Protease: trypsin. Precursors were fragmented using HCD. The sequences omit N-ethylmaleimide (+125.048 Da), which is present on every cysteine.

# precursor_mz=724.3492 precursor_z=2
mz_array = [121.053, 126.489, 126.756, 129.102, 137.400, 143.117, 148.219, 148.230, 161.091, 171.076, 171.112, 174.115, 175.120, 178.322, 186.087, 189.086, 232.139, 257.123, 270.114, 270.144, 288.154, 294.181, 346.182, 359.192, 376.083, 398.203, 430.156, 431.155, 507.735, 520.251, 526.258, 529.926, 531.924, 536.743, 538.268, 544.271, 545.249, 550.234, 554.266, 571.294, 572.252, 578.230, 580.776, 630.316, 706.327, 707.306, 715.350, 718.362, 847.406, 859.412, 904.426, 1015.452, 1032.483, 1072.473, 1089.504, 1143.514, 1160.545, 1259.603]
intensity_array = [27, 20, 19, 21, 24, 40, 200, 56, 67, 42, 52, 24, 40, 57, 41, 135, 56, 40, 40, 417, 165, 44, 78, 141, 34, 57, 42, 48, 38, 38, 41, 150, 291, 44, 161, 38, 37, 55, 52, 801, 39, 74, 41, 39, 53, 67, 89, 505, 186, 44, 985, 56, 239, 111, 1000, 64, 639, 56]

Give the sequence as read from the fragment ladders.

The precursor's neutral mass is 1446.684 Da, given m/z 724.3492 and charge 2+.

y ladder from the C-terminus, baseline water + proton = 19.018:
y1 175.120: +156.102 = R
y2 232.139: +57.019 = G
y3 346.182: +114.043 = N
y5 571.294: +225.112 = a gap (could be P + Q, in either order)
y6 718.362: +147.068 = F
y7 847.406: +129.044 = E
y8 904.426: +57.020 = G
y9 1032.483: +128.057 = Q
y10 1089.504: +57.021 = G
y11 1160.545: +71.041 = A
y12 1259.603: +99.058 = V
Difference between MH+ and the last y ion: 188.09 = a gap (could be S + T, in either order)

Start at 1.007 (a proton) and follow the b series from the N-terminus:
b2 189.086: +188.079 = a gap (could be G + M, or S + T, in either order)
b3 288.154: +99.068 = V
b4 359.192: +71.038 = A
b6 544.271: +185.079 = a gap (could be A + N, or G + Q, in either order)

These singly charged ions give only part of the sequence: [188.079]VAGQGEF[225.112]NGR.

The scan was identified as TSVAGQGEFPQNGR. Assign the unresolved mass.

TS accounts for the 188.079 gap (calc. 188.080).
PQ accounts for the 225.112 gap (calc. 225.111).
Peptide mass: 1446.685 Da (calculated).

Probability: 99%
What each peak is: 175.120 [y(1)] | 232.139 [y(2)] | 346.182 [y(3)] | 571.294 [y(5)] | 718.362 [y(6)] | 847.406 [y(7)] | 904.426 [y(8)] | 1032.483 [y(9)] | 1089.504 [y(10)] | 545.249 [y(10)++] | 1160.545 [y(11)] | 580.776 [y(11)++] | 1259.603 [y(12)] | 630.316 [y(12)++] | 189.086 [b(2)] | 288.154 [b(3)] | 359.192 [b(4)] | 544.271 [b(6)] | 554.266 [y(5)-NH3] | 1015.452 [y(9)-NH3] | 507.735 [y(9)-H2O++] | 1072.473 [y(10)-NH3] | 536.743 [y(10)-NH3++] | 1143.514 [y(11)-NH3] | 171.076 [b(2)-H2O] | 270.144 [b(3)-H2O] | 398.203 [b(5)-H2O] | 526.258 [b(6)-H2O] | 161.091 [a(2)] | 715.350 [precursor-H2O++] | 143.117 [internal VA-CO] | 171.112 [internal VA] | 186.087 [internal GQ] | 257.123 [internal AGQ]